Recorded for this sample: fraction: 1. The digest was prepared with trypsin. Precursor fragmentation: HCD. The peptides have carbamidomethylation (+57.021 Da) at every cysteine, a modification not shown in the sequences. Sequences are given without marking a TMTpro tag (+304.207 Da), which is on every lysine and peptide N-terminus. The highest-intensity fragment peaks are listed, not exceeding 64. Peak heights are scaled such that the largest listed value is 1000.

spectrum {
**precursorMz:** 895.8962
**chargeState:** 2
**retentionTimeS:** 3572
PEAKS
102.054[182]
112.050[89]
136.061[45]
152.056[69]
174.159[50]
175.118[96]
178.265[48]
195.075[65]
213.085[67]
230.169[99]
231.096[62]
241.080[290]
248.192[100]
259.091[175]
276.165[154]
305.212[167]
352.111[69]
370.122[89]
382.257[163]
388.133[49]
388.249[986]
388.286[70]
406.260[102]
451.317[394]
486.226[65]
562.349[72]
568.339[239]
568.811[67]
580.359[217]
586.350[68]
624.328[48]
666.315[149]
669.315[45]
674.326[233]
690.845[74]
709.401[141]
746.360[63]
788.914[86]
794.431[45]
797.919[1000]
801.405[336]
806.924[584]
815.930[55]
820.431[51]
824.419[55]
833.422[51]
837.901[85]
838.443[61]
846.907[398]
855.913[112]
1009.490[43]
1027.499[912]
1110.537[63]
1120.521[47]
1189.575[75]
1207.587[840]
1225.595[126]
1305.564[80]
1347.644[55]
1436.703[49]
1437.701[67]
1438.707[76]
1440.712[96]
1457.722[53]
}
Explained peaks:
102.054 Imm-E
175.118 y1
276.165 y2
305.212 whole tag
486.226 b1
666.315 b3-H3PO4
801.405 y7
846.907 p-H3PO4++
1009.490 y9-H2O
1027.499 y9
1110.537 y10-H3PO4
1207.587 y11-H3PO4
1305.564 y11
Leading candidate: T(+79.97)PT(+79.97)PEPAEVETR, 99%
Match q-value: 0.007